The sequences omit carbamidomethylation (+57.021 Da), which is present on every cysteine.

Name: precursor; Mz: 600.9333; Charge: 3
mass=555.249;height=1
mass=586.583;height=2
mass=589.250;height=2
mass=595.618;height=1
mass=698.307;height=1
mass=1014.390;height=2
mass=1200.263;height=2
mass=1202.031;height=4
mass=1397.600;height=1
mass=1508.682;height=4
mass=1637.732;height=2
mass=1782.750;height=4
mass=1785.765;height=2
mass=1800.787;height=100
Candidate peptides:
  YEEANNNQYSEGVQR, 0.60
  none of these, 0.40
Peaks accounted for: 1508.68 [y13+] | 1637.73 [y14+] | 1800.79 [parent+]

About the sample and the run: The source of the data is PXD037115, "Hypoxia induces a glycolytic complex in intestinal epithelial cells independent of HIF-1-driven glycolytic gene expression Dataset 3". The sample material stems from Homo sapiens. The sample: strain: Caco-2; material: cells. Cleaved with trypsin. Acquired on Q Exactive. Charge deconvolution was applied to those fragments whose charge was readable.